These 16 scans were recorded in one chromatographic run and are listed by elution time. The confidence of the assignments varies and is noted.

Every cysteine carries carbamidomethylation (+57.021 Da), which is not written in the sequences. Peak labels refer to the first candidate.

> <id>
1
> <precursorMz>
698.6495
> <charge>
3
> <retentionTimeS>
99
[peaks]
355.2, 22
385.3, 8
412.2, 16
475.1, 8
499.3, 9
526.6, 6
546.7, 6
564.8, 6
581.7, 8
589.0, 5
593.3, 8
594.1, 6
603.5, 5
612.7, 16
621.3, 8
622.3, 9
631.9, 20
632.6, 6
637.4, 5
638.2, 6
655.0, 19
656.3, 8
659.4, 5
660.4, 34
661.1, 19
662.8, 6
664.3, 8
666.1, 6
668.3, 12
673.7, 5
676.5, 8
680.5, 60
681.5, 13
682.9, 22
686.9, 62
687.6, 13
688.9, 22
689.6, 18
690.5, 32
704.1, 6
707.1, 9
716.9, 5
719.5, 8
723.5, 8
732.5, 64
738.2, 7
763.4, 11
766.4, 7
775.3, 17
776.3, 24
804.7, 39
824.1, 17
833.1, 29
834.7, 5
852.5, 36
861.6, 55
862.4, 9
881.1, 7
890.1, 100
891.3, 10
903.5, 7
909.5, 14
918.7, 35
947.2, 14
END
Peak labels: none made
Putative IDs: no peptide assigned

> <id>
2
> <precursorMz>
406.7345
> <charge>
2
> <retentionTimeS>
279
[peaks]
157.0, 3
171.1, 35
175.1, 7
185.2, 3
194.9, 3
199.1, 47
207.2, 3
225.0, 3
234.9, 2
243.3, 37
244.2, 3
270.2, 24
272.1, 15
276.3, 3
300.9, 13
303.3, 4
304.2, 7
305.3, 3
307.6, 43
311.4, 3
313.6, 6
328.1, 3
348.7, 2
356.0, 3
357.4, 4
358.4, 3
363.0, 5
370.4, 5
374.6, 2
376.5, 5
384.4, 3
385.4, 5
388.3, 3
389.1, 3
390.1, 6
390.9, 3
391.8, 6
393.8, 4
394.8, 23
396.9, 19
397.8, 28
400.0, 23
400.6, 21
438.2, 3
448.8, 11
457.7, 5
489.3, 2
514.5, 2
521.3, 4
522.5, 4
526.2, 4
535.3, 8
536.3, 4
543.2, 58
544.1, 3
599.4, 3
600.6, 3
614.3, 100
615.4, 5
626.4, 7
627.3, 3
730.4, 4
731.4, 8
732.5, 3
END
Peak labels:
- y1 +R, 175.1
- y5, 543.2
- y5(2+), 272.1
- y6 +A, 614.3
- y6(2+), 307.6
- b2 +VV, 199.1
- b3 +A, 270.2
- y5-NH3, 526.2
- a2, 171.1
- prec-H2O(2+), 397.8
- y5 iso1, 544.1
- y6 iso1, 615.4
Putative IDs:
#1 VVAPEAAR (about even)

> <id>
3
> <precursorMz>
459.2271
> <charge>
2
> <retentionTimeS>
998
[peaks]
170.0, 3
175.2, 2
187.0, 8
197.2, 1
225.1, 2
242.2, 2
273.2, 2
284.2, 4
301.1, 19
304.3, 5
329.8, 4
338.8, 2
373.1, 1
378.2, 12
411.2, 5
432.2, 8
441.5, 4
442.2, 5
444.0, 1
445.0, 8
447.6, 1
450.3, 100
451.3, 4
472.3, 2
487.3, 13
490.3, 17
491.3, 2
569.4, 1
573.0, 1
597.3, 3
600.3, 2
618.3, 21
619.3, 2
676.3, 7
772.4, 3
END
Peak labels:
- y1 +R, 175.2
- y2 +E, 304.3
- y3 +W, 490.3
- y5 +GE, 676.3
- y5-H2O(2+), 329.8
- y6-NH3, 772.4
- b2-NH3, 225.1
- b4-NH3, 411.2
- b5-NH3, 597.3
- prec-H2O(2+), 450.3
- y3 iso1, 491.3
Putative IDs:
#1 QLGEWER (highly likely)
Theoretical neutral mass: 916.4403 Da
Matched intensity: 54%
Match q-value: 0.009

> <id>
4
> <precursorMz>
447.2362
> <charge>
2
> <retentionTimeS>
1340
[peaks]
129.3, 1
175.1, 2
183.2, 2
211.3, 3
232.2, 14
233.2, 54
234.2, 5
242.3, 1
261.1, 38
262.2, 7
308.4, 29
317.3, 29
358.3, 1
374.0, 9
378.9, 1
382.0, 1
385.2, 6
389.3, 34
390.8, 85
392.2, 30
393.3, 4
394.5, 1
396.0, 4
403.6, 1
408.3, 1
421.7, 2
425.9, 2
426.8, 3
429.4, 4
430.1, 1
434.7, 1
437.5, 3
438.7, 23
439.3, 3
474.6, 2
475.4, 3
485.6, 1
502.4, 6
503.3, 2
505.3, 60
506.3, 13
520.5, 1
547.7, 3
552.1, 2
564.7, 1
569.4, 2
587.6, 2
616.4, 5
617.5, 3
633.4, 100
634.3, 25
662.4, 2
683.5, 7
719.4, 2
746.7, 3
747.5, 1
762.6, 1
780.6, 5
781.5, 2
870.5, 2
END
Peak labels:
- y4, 505.3
- y5 +K, 633.4
- y6(2+) +F, 390.8
- b3 +LFK, 389.3
- a2, 233.2
- y2 or b2, 261.1
- y5-H2O(2+) or b5-H2O(2+), 308.4
- y5(2+) or b5(2+), 317.3
- y4 iso1, 506.3
- y5 iso1, 634.3
Putative IDs:
#1 LFKEDNK (less likely)

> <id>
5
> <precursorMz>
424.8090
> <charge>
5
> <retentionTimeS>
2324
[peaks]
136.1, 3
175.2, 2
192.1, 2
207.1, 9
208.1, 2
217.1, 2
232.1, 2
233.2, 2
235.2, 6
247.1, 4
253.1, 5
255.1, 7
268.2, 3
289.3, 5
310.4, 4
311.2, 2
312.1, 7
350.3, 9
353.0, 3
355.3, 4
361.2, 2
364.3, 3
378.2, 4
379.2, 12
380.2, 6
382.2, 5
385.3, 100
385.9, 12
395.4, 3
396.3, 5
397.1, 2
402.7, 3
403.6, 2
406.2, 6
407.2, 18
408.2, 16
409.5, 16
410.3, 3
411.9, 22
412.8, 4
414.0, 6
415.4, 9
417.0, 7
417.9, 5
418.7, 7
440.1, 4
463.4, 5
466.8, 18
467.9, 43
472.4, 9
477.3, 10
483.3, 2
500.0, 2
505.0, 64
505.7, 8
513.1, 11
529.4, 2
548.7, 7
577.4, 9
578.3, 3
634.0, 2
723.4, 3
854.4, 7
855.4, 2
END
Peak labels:
- y1 +R, 175.2
- y2 +H, 312.1
- y4 +GN, 483.3
- y8(2+), 472.4
- y10(2+) +PL, 577.4
- y10(3+), 385.3
- y12(3+) +ML, 466.8
- y13(3+) +D, 505.0
- b2 +AY, 235.2
- b3 +E, 364.3
- b4 +L, 477.3
- b6 +MD, 723.4
- b7 +M, 854.4
- a2, 207.1
- imm Y, 136.1
- b7 iso1, 855.4
Putative IDs:
#1 AYELMDMLPLHHSVGNHR (almost certain)
Theoretical neutral mass: 2119.0091 Da
Matched intensity: 45%
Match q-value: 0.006

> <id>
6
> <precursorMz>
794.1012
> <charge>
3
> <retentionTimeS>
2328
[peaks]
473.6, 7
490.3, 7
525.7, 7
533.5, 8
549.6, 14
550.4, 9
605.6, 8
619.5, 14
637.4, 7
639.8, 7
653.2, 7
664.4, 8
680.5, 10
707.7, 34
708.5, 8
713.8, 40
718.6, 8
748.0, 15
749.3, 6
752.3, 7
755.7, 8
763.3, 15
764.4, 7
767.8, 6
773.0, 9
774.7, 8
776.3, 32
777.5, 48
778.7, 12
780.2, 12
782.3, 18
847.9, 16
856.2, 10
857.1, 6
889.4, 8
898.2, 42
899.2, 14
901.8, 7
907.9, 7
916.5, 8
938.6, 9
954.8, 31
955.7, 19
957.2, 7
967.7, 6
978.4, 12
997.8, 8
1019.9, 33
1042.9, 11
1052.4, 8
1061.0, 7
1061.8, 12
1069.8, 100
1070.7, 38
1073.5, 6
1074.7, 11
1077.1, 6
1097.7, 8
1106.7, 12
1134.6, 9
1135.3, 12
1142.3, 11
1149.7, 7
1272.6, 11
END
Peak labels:
- y5, 605.6
- y8 +PQH, 967.7
- y14(2+), 847.9
- y15(2+) +T, 898.2
- y16(2+) +L, 954.8
- y18(2+) +TE, 1069.8
- y18(3+), 713.8
- y19(2+) +E, 1134.6
- b12(2+), 707.7
- b18(2+), 1052.4
Putative IDs:
#1 LETELTVTQERLPQHTLLMK (more likely than not)

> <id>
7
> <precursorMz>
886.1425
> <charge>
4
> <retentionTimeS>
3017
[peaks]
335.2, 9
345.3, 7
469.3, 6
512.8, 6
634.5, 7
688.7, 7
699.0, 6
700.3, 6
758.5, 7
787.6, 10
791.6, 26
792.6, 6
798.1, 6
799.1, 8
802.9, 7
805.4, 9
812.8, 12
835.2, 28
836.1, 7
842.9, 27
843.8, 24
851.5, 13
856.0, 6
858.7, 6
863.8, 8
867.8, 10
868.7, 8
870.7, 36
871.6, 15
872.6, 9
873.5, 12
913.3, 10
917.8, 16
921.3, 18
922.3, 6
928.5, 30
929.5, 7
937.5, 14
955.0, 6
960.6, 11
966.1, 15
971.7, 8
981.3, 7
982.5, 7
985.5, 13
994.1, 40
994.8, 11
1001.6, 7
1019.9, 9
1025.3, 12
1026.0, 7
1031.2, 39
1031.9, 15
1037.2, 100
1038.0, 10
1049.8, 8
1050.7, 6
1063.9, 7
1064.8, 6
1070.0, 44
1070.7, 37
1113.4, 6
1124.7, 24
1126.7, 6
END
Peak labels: none made
Putative IDs: no confident match

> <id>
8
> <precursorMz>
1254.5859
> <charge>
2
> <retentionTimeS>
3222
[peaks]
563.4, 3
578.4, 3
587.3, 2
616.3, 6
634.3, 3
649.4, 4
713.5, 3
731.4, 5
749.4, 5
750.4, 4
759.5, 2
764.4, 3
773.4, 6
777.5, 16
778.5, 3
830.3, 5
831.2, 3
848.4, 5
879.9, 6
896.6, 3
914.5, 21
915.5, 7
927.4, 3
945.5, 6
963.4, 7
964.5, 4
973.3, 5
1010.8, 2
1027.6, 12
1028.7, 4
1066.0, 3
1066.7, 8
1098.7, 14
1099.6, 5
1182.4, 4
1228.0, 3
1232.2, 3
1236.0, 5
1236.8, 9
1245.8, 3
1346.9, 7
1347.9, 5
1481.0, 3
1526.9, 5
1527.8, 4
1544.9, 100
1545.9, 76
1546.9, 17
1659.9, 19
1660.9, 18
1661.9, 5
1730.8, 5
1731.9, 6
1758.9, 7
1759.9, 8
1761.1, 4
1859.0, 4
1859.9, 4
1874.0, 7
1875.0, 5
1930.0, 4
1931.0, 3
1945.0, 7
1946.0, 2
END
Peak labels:
- y5, 563.4
- y7 +DV, 777.5
- y15, 1660.9
- y18 +AAA, 1874.0
- b8, 848.4
- y7-H2O, 759.5
- b8-H2O, 830.3
- a7, 749.4
- prec-H2O(2+), 1245.8
- y7 iso1, 778.5
- b8-H2O iso1, 831.2
- y15 iso1, 1661.9
- y18 iso1, 1875.0
Putative IDs:
#1 EQCCGAAAITDAVDLRDVITSSR (about even)

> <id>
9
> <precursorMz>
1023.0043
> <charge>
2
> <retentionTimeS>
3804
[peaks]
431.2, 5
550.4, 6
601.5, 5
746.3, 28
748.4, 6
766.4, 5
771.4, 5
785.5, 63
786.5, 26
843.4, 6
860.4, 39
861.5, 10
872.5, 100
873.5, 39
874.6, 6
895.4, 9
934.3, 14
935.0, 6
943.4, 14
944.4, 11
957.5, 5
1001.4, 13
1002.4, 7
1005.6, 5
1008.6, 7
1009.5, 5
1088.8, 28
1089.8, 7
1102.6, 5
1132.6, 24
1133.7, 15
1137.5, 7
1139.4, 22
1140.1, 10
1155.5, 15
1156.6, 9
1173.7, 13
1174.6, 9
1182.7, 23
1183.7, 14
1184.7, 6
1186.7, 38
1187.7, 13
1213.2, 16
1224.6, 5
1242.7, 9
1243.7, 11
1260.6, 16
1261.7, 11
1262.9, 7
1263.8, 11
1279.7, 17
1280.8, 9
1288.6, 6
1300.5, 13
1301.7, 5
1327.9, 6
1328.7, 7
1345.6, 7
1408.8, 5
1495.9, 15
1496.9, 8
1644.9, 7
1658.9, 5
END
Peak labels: none made
Putative IDs: unassigned

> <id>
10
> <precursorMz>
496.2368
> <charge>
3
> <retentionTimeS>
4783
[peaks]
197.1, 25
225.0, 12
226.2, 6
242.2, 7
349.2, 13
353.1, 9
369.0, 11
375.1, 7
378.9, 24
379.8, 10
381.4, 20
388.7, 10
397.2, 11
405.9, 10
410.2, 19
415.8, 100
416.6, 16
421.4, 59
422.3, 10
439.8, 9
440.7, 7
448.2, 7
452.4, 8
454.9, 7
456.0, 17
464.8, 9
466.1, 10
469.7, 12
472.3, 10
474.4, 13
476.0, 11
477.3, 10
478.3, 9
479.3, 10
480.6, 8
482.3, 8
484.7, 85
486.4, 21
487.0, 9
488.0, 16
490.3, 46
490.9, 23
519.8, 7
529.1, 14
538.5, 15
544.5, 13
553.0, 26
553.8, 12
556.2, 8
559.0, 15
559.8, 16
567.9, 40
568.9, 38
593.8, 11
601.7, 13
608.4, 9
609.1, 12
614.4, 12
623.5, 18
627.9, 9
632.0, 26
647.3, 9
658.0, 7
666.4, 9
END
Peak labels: none made
Putative IDs: unidentified

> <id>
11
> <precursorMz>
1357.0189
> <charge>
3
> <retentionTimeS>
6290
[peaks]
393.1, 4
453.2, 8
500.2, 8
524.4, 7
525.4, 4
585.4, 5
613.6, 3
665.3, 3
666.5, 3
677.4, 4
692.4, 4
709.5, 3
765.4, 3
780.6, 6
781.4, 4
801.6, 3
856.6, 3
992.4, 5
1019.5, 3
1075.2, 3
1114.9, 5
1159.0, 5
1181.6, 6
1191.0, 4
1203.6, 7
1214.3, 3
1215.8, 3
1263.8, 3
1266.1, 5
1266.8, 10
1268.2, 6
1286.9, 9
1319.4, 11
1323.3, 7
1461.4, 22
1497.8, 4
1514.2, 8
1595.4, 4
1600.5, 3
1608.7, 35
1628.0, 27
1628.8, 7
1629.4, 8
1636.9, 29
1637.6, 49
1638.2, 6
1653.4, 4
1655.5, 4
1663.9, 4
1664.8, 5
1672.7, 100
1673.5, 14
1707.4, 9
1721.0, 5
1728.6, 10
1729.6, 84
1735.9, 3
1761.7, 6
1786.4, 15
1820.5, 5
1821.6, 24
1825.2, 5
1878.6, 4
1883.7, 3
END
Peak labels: none made
Putative IDs: unidentified

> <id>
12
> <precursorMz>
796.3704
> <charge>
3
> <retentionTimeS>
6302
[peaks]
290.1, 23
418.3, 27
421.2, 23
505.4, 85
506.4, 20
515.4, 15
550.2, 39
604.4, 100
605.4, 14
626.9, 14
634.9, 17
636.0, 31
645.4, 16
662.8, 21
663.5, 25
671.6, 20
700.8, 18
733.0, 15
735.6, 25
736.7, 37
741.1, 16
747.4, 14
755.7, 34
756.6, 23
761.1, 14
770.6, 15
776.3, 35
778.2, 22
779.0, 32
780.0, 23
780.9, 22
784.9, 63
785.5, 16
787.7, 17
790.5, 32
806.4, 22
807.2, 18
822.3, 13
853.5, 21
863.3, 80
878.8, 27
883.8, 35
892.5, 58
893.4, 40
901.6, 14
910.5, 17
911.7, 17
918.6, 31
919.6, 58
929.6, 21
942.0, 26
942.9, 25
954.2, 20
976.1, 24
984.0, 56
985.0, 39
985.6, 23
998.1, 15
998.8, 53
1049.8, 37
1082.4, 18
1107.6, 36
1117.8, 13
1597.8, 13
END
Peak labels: none made
Putative IDs: unknown

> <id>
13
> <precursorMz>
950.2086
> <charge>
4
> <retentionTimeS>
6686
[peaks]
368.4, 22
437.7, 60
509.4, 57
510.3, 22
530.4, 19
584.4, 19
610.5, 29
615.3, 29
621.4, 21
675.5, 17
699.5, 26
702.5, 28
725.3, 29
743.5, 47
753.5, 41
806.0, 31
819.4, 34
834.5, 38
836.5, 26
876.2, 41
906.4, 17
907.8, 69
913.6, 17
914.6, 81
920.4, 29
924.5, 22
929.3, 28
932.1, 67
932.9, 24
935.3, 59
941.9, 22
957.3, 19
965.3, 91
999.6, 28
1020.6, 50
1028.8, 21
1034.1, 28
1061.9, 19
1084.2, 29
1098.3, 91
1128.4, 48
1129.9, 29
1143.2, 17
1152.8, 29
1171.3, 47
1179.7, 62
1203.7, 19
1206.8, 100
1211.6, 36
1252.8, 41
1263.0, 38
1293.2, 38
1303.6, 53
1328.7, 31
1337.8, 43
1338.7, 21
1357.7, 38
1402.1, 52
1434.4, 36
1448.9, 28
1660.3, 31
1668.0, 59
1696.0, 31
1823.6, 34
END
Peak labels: none made
Putative IDs: no confident match

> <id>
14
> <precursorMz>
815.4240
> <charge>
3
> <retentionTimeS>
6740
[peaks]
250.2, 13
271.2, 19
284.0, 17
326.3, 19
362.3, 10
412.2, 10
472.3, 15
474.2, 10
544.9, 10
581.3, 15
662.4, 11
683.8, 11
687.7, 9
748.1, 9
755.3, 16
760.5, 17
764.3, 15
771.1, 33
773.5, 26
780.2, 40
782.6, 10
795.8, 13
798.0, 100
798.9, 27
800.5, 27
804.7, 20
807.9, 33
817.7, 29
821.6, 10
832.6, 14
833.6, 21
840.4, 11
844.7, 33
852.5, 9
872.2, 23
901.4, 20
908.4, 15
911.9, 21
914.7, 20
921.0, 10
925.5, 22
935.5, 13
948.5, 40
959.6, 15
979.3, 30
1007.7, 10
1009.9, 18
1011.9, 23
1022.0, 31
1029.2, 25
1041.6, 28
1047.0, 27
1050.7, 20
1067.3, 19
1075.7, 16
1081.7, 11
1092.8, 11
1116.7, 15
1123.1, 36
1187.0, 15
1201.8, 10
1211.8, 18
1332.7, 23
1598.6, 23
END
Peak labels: none made
Putative IDs: not identified

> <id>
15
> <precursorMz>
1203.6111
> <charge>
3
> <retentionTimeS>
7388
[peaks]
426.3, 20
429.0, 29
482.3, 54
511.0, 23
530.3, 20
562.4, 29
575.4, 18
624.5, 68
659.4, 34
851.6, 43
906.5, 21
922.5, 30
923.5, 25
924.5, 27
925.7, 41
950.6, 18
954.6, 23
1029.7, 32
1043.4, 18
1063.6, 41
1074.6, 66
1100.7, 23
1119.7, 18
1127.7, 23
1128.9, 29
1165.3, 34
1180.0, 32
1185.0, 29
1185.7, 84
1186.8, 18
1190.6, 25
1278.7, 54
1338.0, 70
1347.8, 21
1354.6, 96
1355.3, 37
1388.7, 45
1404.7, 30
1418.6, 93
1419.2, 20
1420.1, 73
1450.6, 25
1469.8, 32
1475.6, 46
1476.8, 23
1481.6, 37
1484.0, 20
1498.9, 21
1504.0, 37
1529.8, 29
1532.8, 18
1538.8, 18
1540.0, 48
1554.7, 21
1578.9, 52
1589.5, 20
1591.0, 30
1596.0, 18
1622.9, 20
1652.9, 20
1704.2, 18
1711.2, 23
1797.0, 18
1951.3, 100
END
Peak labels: none made
Putative IDs: unidentified

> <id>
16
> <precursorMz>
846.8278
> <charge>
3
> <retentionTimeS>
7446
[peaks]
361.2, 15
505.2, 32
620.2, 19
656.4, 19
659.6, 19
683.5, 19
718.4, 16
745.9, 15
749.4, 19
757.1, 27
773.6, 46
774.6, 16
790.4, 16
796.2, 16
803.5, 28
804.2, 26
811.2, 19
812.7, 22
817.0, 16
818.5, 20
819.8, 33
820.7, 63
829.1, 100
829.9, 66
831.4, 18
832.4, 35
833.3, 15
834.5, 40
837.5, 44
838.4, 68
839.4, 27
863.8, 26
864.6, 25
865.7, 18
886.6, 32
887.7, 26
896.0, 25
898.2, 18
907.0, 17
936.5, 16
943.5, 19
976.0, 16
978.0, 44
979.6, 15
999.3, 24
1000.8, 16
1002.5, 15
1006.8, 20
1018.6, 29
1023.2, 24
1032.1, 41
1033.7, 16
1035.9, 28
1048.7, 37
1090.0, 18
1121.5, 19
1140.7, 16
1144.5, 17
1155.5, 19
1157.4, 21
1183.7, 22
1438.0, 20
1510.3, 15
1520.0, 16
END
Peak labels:
- y3 +TLK, 361.2
- y7, 773.6
- y8 +L, 886.6
- y17(2+), 896.0
- b6, 749.4
- b20(2+), 1090.0
- a9, 1002.5
- y7 iso1, 774.6
Putative IDs:
#1 LDEVEYPALPVILSILDVVVTLK (about even)

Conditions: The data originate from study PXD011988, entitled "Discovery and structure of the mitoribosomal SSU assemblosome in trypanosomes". Sample source (organism): Trypanosoma brucei brucei TREU927. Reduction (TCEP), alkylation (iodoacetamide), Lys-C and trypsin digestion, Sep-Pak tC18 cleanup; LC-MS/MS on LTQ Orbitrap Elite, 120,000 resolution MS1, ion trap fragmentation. Sample details: strain: TREU927; material: affinity-purified mitoribosomal small subunit assembly intermediate. Proteolysis was carried out with trypsin. Instrument: LTQ Orbitrap Elite. MS2 resolution: low (0.5 m/z tolerance).